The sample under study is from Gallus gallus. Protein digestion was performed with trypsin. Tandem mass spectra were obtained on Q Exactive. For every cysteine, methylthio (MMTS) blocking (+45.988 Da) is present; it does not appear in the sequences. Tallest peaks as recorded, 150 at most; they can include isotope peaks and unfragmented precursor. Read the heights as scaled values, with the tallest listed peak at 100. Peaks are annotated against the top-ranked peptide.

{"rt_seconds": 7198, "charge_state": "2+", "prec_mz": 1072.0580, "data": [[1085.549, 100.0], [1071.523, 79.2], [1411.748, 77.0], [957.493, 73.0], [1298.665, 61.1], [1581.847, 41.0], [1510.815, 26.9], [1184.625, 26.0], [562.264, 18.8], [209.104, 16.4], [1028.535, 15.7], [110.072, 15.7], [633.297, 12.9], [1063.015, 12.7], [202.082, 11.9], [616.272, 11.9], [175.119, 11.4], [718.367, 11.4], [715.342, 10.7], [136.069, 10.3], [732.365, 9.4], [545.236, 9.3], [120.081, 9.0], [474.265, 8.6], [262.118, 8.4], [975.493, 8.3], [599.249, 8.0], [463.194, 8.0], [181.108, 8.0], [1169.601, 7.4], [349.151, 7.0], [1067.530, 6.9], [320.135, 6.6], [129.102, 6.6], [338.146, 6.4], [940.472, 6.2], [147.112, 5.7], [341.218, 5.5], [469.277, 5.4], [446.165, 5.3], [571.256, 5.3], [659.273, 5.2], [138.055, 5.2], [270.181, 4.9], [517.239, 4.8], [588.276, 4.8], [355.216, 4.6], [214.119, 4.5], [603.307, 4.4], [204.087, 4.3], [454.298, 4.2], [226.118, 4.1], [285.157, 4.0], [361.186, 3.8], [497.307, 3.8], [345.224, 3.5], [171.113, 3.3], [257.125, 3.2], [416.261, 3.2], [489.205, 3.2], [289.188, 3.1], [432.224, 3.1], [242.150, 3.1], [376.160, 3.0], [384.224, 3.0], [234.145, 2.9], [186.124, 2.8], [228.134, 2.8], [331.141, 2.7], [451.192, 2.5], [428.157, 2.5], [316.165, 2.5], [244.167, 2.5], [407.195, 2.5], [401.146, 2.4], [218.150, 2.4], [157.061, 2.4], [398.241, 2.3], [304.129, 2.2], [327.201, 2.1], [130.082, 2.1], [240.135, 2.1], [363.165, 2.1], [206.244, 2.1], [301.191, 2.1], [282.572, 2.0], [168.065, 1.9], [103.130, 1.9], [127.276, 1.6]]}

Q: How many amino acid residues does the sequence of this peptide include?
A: Number of residues: 22.

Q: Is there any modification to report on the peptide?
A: Nope.

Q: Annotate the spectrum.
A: 175.119: y1+ +R, 345.224: y3+ +AV, 416.261: y4+ +A, 718.367: y7+ +GMN, 957.493: y10+ +PAA, 1028.535: y11+ +A, 1085.549: y12+ +G, 1184.625: y13+ +V, 1298.665: y14+ +N, 1411.748: y15+ +L, 1510.815: y16+ +V, 1581.847: y17+ +A, 202.082: b2+ +SN, 349.151: b3+ +F, 463.194: b4+ +N, 562.264: b5+ +V, 633.297: b6+ +A, 732.365: b7+ +V, 940.472: y10-NH3+, 331.141: b3-H2O+, 446.165: b4-NH3+, 545.236: b5-NH3+, 616.272: b6-NH3+, 715.342: b7-NH3+, 1169.601: b12-NH3+, 171.113: int VA, 186.124: int NV-CO, 214.119: int NV, 226.118: int GAP, 228.134: int LN, 240.135: int APA, 242.150: int AAV, 257.125: int NAA, 262.118: int NF, 270.181: int VAV, 285.157: int NVA, 327.201: int VLN, 361.186: int FNV, 376.160: int NFN, 384.224: int NVAV, 398.241: int AVLN, 432.224: int FNVA, 120.081: immonium F

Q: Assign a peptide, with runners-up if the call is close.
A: SNFNVAVLNVGAPAAGMNAAVR (98%)

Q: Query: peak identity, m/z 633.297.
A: The ion b6+ accounts for m/z 633.297: the first 6 residues (SNFNVA), charge 1+.

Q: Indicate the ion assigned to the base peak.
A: m/z 1085.549 is identified as y12+, representing the last 12 residues (GAPAAGMNAAVR), charge 1+.